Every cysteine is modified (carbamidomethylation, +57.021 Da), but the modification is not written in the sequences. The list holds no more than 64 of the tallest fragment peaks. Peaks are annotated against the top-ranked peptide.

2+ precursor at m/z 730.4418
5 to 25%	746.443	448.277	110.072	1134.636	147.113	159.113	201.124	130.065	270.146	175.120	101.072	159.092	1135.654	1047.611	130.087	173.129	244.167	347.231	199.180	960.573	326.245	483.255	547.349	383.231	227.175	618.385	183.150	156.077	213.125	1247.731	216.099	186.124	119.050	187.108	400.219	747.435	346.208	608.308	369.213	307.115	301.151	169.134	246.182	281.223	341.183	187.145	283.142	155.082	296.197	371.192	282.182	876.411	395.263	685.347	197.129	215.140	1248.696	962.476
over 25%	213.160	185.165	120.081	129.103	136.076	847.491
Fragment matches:
ion	m/z
y(1)-H2O	129.103
y(1)-NH3	130.087
y(1)	147.113
internal-LS-CO	173.129
a(2)	185.165
internal-LT-CO	187.145
internal-LT-H2O	197.129
internal-LL-CO	199.180
internal-LS	201.124
b(2)	213.160
internal-LT	215.140
internal-LL	227.175
y(2)	246.182
internal-TGAA	301.151
b(3)	326.245
y(3)	347.231
b(4)-H2O	395.263
y(4)	448.277
y(5)	547.349
y(6)	618.385
y(8)	746.443
y(9)	847.491
y(10)	960.573
y(11)	1047.611
y(12)	1134.636
y(13)	1247.731
Best hit: VLLSSLTGAAVTTVK
Reliability: 99%
PTMs: none
Formula: C65H118N16O21
Theoretical neutral mass: 1458.8657 Da
Cleavages seen: 12 of 14
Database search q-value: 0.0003
Protein match: DNA-directed RNA polymerase subunit alpha (rpoA, A0A0K2G9L2)
Location: 48-62
Organism: Nitrospira moscoviensis
Neutral mass: 1458.869 Da
Order not fixed by the main ion series: V1-L2, G8-A9

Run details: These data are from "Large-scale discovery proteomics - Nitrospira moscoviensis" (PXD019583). This sample is of Nitrospira moscoviensis origin. Experimental condition: strain: M-1; genome: NZ_CP011801.1; material: cells; medium: NOB mineral salts medium with nitrite; setting: membrane bioreactor, steady state; extract: membrane protein fraction (DDM solubilised). Peptides were generated by digestion with trypsin. These spectra were measured on Q Exactive.